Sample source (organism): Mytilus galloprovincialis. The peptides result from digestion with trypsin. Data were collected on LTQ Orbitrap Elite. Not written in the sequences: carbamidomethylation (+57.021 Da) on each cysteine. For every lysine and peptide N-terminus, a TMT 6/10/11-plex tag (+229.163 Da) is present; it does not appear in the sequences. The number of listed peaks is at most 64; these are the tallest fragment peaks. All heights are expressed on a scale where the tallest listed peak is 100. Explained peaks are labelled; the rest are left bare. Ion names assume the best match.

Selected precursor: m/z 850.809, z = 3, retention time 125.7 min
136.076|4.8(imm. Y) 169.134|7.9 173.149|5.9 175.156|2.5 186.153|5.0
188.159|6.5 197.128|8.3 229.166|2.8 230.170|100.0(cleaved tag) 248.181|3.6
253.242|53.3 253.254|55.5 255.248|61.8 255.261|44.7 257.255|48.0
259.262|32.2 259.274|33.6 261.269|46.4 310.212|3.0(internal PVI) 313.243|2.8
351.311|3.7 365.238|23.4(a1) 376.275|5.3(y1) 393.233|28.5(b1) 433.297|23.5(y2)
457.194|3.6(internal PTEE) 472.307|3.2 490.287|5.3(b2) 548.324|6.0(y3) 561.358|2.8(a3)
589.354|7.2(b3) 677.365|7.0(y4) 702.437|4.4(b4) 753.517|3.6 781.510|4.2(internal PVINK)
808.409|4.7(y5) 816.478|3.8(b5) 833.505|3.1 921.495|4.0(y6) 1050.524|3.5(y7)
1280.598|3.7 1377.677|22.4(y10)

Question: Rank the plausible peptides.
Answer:
1. YPVINKPTEELMEDGK | 99%

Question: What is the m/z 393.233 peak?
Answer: The ion b1 gives the peak at m/z 393.233; it corresponds to the first residue (Y), charge 1+.

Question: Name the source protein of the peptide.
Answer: Perilipin-2 (MGAL_10B009849, A0A8B6C3Q2), residues 101 to 116.

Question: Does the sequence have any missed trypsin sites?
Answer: Zero.

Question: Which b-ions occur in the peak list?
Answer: b1, b2, b3, b4 and b5.